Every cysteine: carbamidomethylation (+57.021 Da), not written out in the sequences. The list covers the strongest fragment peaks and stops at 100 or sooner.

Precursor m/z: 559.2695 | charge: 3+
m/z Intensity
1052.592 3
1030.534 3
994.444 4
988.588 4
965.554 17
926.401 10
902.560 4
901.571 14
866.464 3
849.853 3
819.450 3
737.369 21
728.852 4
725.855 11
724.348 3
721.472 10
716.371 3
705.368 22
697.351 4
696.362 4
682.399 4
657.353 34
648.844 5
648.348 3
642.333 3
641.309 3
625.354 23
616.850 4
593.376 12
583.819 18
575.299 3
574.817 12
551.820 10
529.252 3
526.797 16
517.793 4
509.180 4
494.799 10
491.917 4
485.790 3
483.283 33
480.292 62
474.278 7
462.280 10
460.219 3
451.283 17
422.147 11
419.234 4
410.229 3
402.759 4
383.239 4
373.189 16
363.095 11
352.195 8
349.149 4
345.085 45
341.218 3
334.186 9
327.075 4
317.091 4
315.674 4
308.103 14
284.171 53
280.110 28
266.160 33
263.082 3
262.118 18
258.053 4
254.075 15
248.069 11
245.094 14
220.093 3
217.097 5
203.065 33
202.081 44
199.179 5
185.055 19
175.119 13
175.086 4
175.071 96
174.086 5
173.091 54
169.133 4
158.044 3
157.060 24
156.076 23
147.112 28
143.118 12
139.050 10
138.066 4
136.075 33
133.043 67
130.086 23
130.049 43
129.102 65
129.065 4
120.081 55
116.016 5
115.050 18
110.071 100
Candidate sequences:
  DSCFNSPM(ox)KLPVHK (99%)
Molecular formula: C72H114N20O22S2; Theoretical neutral mass: 1674.7858 Da; Precursor mass error: +0.5 ppm; Backbone bonds with an ion: 11 of 13
Explained peaks: 110.071 -> immonium H, 120.081 -> immonium F, 129.102 -> y1-H2O, 130.086 -> y1-NH3, 133.043 -> immonium C(cam), 147.112 -> y1, 174.086 -> internal NS-CO, 175.071 -> a2, 185.055 -> b2-H2O, 202.081 -> internal NS, 203.065 -> b2, 245.094 -> internal PM(ox), 248.069 -> internal SC, 262.118 -> internal FN, 266.160 -> y2-H2O, 280.110 -> internal CF-CO, 284.171 -> y2, 308.103 -> internal CF, 334.186 -> internal PVH, 345.085 -> b3-H2O, 349.149 -> internal FNS, 363.095 -> b3, 373.189 -> internal PM(ox)K, 383.239 -> y3, 422.147 -> internal CFN, 451.283 -> y8-CH4SO 2+, 460.219 -> internal SPM(ox)K, 462.280 -> y4-H2O, 480.292 -> y4, 483.283 -> y8 2+, 491.917 -> y12 3+, 494.799 -> y9-CH4SO 2+, 509.180 -> internal SCFN, 517.793 -> y9-H2O 2+, 526.797 -> y9 2+, 551.820 -> y10-CH4SO 2+, 574.817 -> y10-H2O 2+, 583.819 -> y10 2+, 593.376 -> y5, 625.354 -> y11-CH4SO 2+, 648.348 -> y11-H2O 2+, 648.844 -> y11-NH3 2+, 657.353 -> y11 2+, 705.368 -> y12-CH4SO 2+, 721.472 -> y6, 728.852 -> y12-NH3 2+, 737.369 -> y12 2+, 965.554 -> y8, 988.588 -> y9-CH4SO, 1052.592 -> y9

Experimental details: Material from Homo sapiens was analysed. Precursor fragmentation: HCD.